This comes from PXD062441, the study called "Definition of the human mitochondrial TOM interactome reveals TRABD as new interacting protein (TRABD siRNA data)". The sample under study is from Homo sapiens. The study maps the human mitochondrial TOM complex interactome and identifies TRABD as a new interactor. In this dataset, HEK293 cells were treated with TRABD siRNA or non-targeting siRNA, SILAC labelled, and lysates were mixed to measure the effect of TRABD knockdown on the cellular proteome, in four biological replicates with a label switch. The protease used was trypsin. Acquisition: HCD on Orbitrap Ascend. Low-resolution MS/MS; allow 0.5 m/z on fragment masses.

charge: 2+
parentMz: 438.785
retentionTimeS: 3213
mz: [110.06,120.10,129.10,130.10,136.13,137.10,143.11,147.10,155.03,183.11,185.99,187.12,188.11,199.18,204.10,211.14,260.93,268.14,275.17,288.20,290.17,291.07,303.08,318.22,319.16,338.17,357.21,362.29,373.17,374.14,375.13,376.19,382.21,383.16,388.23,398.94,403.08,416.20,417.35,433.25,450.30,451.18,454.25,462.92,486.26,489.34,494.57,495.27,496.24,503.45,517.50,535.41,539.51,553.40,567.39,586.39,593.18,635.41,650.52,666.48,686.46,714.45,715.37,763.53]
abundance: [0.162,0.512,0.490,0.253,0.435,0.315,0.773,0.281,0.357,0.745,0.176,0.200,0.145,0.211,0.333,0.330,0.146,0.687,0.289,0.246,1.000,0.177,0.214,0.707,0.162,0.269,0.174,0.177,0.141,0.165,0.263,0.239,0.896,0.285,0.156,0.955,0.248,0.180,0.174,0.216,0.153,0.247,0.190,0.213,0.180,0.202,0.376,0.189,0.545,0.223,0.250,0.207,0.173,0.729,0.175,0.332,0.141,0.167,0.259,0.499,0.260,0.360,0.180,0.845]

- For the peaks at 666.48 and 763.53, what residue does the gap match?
  With a residue mass of 97.05, proline (P) matches the gap of 97.05.

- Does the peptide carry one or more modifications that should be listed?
  Yes, as follows: a heavy SILAC label on K8.

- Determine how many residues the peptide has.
  Residues: 8.

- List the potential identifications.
  IPLGLDLK[+8.0142] 99%

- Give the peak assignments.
  y1 at 155.03, a2 at 183.11, b2 at 211.14, y2 at 268.14, y7(2+) at 382.21, y4 at 496.24, y5 at 553.40, y6 at 666.48, y7 at 763.53